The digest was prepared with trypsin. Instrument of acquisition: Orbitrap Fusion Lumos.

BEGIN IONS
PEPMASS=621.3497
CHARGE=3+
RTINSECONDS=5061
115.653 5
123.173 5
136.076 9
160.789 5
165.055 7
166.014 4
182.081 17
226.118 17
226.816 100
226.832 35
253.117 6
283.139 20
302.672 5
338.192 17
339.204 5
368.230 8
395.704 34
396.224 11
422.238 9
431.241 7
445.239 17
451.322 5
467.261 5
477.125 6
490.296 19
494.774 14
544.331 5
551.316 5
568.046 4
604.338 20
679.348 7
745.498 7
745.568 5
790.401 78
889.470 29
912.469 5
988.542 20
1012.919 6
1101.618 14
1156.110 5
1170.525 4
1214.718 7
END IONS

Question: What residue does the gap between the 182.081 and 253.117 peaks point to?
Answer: The gap amounts to 71.036; the matching residue is alanine (A) at residue mass 71.037.

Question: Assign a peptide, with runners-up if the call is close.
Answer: [+304.2071]-GQNADVVLLGPQIAY [0.99]

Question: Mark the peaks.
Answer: 790.401 [b5], 889.470 [b6], 988.542 [b7], 283.139 [int. GPQ], 604.338 [b3], 490.296 [b2], 182.081 [y1], 1101.618 [b8], 396.224 [int. LGPQ], 136.076 [immonium Y], 1214.718 [b9], 253.117 [y2], 339.204 [int. PQI]